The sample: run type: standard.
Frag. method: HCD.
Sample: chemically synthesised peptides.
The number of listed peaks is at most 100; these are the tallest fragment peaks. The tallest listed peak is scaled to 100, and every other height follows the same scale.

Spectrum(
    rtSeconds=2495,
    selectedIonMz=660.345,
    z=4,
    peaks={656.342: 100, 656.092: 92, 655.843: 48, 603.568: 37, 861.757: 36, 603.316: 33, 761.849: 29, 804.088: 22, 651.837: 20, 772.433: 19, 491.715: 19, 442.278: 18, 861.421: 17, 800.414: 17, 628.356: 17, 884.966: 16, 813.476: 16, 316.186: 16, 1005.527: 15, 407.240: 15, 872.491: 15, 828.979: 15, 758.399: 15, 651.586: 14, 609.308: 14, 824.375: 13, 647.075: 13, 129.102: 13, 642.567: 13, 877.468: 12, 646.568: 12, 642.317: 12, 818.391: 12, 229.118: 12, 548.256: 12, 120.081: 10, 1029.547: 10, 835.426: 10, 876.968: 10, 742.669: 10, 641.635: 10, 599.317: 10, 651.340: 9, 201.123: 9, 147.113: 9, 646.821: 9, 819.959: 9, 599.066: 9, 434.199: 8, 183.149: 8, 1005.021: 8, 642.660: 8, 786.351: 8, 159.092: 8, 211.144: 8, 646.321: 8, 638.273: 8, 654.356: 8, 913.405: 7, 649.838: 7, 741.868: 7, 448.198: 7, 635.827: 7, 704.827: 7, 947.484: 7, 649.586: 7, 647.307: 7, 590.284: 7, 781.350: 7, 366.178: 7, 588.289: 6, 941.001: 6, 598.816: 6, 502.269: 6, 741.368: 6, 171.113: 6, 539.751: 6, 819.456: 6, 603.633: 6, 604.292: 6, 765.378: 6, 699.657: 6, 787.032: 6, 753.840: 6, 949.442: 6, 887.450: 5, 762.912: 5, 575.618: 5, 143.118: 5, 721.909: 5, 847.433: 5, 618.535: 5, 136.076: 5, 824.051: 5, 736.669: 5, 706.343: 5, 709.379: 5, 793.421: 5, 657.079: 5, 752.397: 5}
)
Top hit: VEHFMNHSITTLAKDTPLEEVVK (confidence 99%)
Molecular formula: C117H188N30O37S; Matched intensity: 48%; Observed mass: 2637.351 Da
Peak identities: precursor-NH3^4+ 13C (656.342); precursor-NH3^4+ (656.092); precursor-H2O^4+ (655.843); y21^4+ 13C (603.568); y21^4+ (603.316); y21^3+ (804.088); y14^2+ (772.433); b8^2+ (491.715); y7 (813.476); int. ITT (316.186); y7^2+ (407.240); y16^2+ (872.491); y15^2+ (828.979); y20^3+ (758.399); b16^3+ (609.308); y1-H2O (129.102); b2 (229.118); b9^2+ (548.256); immonium F (120.081); y9 (1029.547); a2 (201.123); y1 (147.113); b13^2+ 13C (741.868); b7^2+ (448.198); b3 (366.178); b13^2+ (741.368); b20^3+ (765.378); b15^3+ (575.618); y13^2+ (721.909); y19^3+ (709.379)